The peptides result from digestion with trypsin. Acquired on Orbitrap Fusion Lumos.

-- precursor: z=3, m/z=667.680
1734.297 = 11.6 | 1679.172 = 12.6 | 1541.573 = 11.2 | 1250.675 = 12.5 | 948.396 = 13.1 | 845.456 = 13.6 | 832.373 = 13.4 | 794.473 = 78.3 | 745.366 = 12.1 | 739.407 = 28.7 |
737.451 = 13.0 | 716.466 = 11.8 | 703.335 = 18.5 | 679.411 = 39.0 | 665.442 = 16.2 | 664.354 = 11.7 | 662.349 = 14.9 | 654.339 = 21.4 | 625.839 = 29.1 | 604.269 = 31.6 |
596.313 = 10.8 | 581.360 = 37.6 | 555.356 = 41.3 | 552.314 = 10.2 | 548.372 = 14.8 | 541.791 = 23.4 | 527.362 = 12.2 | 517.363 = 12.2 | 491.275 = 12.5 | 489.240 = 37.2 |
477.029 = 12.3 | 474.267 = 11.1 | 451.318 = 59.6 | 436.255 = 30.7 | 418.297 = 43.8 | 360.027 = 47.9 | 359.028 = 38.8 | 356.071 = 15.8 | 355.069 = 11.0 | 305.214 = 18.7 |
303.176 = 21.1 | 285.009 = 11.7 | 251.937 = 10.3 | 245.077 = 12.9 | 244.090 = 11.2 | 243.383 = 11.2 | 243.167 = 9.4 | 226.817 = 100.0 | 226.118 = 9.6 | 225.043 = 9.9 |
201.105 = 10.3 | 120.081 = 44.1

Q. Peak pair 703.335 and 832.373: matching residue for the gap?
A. The step is 129.038; glutamate (E) has residue mass 129.043 and matches it.

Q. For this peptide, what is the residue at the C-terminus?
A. Arginine, R.

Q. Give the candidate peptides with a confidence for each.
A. {"(+304.21)-LYVGGIFDEVN(+0.98)GEQR": "very high"}

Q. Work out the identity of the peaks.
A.
imm(F) 120.08
y2 303.18
whole tag 305.21
b1 418.30
y4 489.24
b2 581.36
y5 604.27
y6 703.34
b4 737.45
b5 794.47
y7 832.37

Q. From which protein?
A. Uncharacterized protein (Bd1355, Q6MNA5), residues 524 to 538.

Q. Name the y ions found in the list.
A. y2, y4, y5, y6 and y7.